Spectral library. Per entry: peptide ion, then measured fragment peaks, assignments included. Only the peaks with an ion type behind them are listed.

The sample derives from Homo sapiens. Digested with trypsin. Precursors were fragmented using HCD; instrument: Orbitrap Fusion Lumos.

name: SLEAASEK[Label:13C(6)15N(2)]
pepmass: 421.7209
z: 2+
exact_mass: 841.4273
#m/z,Relative,Ion
137.116,0.06,y(1)-H2O
155.127,0.08,y(1)
173.128,1.00,a(2)
199.071,0.03,internal-SE-H2O
201.087,0.03,internal-EA
201.123,0.16,b(2)
215.139,0.02,internal-LE-CO
217.082,0.02,internal-SE
243.134,0.02,internal-LE
254.114,0.02,internal-EAA-H2O
266.159,0.05,y(2)-H2O
272.125,0.02,internal-EAA
284.170,0.06,y(2)
330.167,0.02,b(3)
353.191,0.02,y(3)-H2O
359.157,0.02,internal-EAAS
371.203,0.14,y(3)
424.229,0.02,y(4)-H2O
442.240,0.11,y(4)
513.277,0.21,y(5)
624.310,0.15,y(6)-H2O
642.321,0.47,y(6)
755.406,0.02,y(7)
END
Estimated confidence: 0.99

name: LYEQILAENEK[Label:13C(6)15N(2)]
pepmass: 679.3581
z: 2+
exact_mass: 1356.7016
#m/z,Relative,Ion
136.075,1.00,imm Y
137.116,0.18,y(1)-H2O
249.160,0.59,a(2)
277.155,0.20,b(2)
398.212,0.14,y(3)
598.291,0.36,y(5)
711.378,0.51,y(6)
824.458,0.34,y(7)
935.493,0.14,y(8)-NH3
952.520,0.21,y(8)
1081.561,0.41,y(9)
END
Estimated confidence: 0.99

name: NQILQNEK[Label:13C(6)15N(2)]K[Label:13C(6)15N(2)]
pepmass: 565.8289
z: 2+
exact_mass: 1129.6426
#m/z,Relative,Ion
137.116,0.26,y(1)-H2O
155.127,0.24,y(1)
226.082,0.44,b(2)-NH3
243.108,0.89,b(2)
356.193,0.34,b(3)
557.314,0.18,parent-NH3(2+)
662.378,0.25,y(5)
775.464,0.89,y(6)
888.550,1.00,y(7)
END
Estimated confidence: 0.99

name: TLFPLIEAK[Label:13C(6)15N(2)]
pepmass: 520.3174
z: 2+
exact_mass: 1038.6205
#m/z,Relative,Ion
120.081,0.24,imm F
183.150,0.04,internal-PL-CO
187.145,1.00,a(2)
211.145,0.08,internal-PL
215.140,0.49,b(2)
217.135,0.04,internal-FP-CO
226.165,0.07,y(2)
245.130,0.03,internal-FP
324.229,0.05,internal-PLI
337.197,0.05,y(3)-H2O
339.719,0.19,y(6)(2+)
355.207,0.08,y(3)
358.213,0.05,internal-LFP
413.253,0.11,y(7)(2+)
453.273,0.09,internal-PLIE
468.293,0.09,y(4)
524.310,0.06,internal-PLIEA
581.376,0.10,y(5)
678.429,0.69,y(6)
807.483,0.03,y(7)-H2O
825.498,0.52,y(7)
END
Estimated confidence: 0.99

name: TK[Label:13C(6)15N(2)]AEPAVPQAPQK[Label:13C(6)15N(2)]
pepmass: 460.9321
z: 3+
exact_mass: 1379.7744
#m/z,Relative,Ion
137.117,0.11,y(1)-H2O
155.127,0.06,y(1)
169.097,0.06,internal-PA
198.124,0.05,internal-PQ-CO
226.119,0.26,internal-PQ
268.155,0.07,b(5)(2+)
297.157,0.17,internal-PQA
330.185,0.07,y(6)-NH3(2+)
338.698,0.46,y(6)(2+)
369.178,0.06,internal-AEPA
380.240,0.52,y(3)
438.245,0.17,b(4)
451.277,0.28,y(4)
522.268,0.06,internal-PQAPQ
535.299,0.04,b(5)
562.310,0.09,y(5)-NH3
578.338,0.06,a(6)
579.336,0.11,y(5)
588.326,0.09,b(6)-H2O
606.336,0.67,b(6)
676.388,1.00,y(6)
705.403,0.10,b(7)
END
Estimated confidence: 0.99

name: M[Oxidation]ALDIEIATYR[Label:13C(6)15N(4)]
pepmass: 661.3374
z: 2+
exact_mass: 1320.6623
#m/z,Relative,Ion
136.075,0.17,imm Y
185.128,0.12,y(1)
191.085,0.39,a(2)
215.139,0.11,internal-IE-CO
219.080,0.41,b(2)
243.134,0.09,internal-IE
268.166,0.10,b(3)-CH4SO
332.164,0.27,b(3)
447.192,0.19,b(4)
520.277,0.18,y(4)
560.279,0.24,b(5)
629.341,0.09,parent-CH4SO(2+)
633.361,0.27,y(5)
762.402,0.51,y(6)
875.488,0.48,y(7)
990.516,1.00,y(8)
1103.600,0.61,y(9)
1174.641,0.14,y(10)
END
Estimated confidence: 0.99